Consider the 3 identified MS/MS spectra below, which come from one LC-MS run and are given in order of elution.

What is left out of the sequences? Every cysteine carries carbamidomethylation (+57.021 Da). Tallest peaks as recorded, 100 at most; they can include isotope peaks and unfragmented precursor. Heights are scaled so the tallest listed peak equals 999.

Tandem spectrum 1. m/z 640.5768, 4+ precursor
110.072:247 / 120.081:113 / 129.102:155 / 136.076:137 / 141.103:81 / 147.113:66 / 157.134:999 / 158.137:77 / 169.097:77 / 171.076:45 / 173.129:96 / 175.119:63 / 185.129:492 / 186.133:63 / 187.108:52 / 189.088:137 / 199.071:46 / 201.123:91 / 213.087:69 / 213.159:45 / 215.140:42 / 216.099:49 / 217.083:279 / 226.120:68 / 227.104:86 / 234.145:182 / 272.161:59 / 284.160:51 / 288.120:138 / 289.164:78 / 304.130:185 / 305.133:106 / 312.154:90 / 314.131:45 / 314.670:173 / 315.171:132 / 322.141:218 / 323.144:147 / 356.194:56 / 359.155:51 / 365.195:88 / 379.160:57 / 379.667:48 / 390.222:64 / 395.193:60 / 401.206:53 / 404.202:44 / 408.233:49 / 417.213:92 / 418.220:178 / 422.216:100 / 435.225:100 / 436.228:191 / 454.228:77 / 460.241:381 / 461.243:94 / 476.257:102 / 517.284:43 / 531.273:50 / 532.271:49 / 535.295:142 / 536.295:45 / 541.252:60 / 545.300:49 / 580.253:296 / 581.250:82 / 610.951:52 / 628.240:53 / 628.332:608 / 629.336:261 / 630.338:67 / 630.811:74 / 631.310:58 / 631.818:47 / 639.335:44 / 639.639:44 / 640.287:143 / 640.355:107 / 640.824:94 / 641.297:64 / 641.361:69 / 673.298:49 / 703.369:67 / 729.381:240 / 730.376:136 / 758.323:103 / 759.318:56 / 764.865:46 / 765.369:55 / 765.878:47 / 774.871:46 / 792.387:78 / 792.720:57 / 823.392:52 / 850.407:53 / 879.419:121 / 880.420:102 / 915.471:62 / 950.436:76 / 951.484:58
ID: ALSEAPDVKSEKETSASVTPAPESK with an M+1 precursor
Probability correct: 0.90
Peak labels:
mz,ion
147.11,y1
234.15,y2
460.24,y4
531.27,y5
628.33,y6
314.67,y6^2
729.38,y7
365.20,y7^2
915.47,y9
185.13,b2
272.16,b3
401.21,b4
129.10,y1-H2O
454.23,b5-H2O
157.13,a2
288.12,int(SEA)
312.15,int(PDV)
395.19,int(PAPE)
158.14,a2+i
186.13,b2+i
315.17,y6^2+i
461.24,y4+i
532.27,y5+i
629.34,y6+i
630.34,y6+2i

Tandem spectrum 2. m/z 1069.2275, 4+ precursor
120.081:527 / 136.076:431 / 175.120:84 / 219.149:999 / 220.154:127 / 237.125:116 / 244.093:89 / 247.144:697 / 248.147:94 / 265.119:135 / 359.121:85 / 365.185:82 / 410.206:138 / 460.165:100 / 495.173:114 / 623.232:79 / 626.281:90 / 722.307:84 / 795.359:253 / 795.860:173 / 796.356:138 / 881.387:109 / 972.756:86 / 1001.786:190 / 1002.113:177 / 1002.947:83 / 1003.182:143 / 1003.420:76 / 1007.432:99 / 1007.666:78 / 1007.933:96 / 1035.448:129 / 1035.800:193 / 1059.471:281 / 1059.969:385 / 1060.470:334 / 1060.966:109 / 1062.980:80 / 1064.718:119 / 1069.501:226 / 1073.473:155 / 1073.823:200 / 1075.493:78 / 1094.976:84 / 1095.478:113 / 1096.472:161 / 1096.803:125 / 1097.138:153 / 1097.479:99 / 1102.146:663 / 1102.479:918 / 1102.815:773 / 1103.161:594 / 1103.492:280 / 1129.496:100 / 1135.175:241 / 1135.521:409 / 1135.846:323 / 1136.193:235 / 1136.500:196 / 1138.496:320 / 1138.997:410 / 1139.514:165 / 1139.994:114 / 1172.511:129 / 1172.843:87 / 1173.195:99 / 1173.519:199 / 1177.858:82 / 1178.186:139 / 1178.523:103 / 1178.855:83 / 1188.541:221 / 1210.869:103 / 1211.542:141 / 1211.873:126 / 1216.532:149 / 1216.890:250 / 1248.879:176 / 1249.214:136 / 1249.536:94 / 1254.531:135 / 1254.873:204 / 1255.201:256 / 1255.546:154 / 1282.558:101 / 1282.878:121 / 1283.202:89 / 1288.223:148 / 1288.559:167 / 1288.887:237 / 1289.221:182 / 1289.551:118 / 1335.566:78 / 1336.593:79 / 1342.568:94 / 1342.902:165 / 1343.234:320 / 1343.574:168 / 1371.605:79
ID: FVYTDDQVSNTSSSATGHVSAPSTAGDFFNEFGSNSDNRR with an M+2 precursor
Probability correct: 0.90
Competing matches: FVYTDDQVSN(deam)TSSSATGHVSAPSTAGDFFNEFGSNSDNRR with an M+1 precursor - 0.05
Peak labels, taking the likeliest candidate:
mz,ion
175.12,y1
795.36,y13^2
881.39,y15^2
1059.47,y19^2
1094.98,y20^2
1138.50,y21^2
1102.15,y32^3
1135.18,y33^3
1177.86,y34^3
1254.53,y36^3
1288.22,y37^3
1342.57,y38^3
247.14,b2
410.21,b3
626.28,b5
1035.45,y9-NH3
1129.50,y21-H2O^2
1211.54,b24-H2O^2
219.15,a2
237.13,int(YT-CO)
244.09,int(DQ)
265.12,int(YT)
359.12,int(DDQ)
460.17,int(TDDQ)
495.17,int(YTDD)
120.08,Imm-F
136.08,Imm-Y
220.15,a2+i
248.15,b2+i
795.86,y13^2+i
796.36,y13^2+2i
1059.97,y19^2+i
1060.47,y19^2+2i
1060.97,y19^2+3i
1095.48,y20^2+i
1102.48,y32^3+i
1102.82,y32^3+2i
1139.00,y21^2+i
1178.19,y34^3+i
1178.52,y34^3+2i
1178.86,y34^3+3i
1254.87,y36^3+i
1255.20,y36^3+2i
1255.55,y36^3+3i
1288.56,y37^3+i
1288.89,y37^3+2i
1289.22,y37^3+3i
1342.90,y38^3+i
1343.23,y38^3+2i
1343.57,y38^3+3i

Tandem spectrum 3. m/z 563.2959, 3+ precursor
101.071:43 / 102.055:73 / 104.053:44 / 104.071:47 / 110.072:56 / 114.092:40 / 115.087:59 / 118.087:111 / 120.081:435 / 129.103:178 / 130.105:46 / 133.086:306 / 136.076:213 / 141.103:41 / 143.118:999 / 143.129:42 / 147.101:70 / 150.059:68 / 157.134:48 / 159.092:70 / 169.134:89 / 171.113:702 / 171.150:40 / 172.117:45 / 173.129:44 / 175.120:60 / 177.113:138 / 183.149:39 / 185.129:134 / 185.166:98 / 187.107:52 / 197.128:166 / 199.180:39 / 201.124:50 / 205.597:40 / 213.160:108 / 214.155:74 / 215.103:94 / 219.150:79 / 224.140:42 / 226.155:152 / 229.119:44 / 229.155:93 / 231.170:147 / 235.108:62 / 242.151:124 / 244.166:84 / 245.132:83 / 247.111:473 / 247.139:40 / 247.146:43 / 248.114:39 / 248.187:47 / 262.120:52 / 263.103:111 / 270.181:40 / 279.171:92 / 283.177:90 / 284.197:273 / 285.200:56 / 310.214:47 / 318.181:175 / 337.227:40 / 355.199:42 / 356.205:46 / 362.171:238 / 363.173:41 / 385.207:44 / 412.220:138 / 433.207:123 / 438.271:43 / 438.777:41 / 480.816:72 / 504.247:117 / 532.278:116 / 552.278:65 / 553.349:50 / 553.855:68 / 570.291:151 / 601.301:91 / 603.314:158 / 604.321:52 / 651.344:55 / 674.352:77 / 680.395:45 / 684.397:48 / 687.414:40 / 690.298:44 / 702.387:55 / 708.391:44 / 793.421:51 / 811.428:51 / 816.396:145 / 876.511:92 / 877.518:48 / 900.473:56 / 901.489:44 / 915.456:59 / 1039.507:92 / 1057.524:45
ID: AVVDFVAAVGTGPKEPM
Probability correct: 0.99
Peak labels:
mz,ion
150.06,y1
247.11,y2
504.25,y4
601.30,y5
816.40,y8
915.46,y9
1057.52,y11
171.11,b2
270.18,b3
385.21,b4
532.28,b5
702.39,b7
570.29,y12-NH3^2
143.12,a2
242.15,int(VAA)
283.18,int(GPK)
318.18,int(FVA)
355.20,int(PKE)
362.17,int(VDF)
412.22,int(GPKE)
433.21,int(DFVA)
102.06,Imm-E
104.05,Imm-M
120.08,Imm-F
172.12,b2+i
248.11,y2+i
363.17,int(VDF)+i

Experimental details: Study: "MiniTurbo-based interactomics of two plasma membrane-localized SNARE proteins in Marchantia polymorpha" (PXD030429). The sample was obtained from Marchantia polymorpha. Streptavidin or Myc-Trap pulldown, on-bead trypsin digestion, stage-tip desalting; nanoLC C18 (EASY-nLC) coupled to Q Exactive (Plus), DDA Top10/Top15 HCD. The enzyme used for digestion was trypsin. MS instrument: Q Exactive | fragmentation: HCD.